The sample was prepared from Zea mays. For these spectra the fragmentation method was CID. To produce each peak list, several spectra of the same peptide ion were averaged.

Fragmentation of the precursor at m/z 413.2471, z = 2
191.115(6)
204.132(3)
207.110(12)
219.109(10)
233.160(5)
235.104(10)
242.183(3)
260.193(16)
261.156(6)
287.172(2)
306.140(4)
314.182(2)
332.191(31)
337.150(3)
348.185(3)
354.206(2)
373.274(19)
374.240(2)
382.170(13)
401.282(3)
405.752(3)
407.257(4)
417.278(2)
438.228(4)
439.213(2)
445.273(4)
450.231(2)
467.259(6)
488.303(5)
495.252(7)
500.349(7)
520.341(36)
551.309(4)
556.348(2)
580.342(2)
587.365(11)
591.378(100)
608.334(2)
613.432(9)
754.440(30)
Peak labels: y2 +LK (260.19), y3 +L (373.27), y4 +F (520.34), y5 +A (591.38), y6 +Y (754.44), b2 +AY (235.10), b3 +A (306.14), y2-H2O (242.18), a2 (207.11), int. AF-CO (191.12), int. AF (219.11), int. FL-CO (233.16), int. FL (261.16), int. AFL (332.19), int. FLL (374.24), int. YAF (382.17), int. AFLL (445.27), int. YAFL (495.25)
Putative IDs:
- AYAFLLK - 0.99
Modifications: none; Elemental formula: C42H64N8O9; Explained intensity: 79%; Bond coverage: 5 of 6; Residues whose order the peaks leave open: L6-K7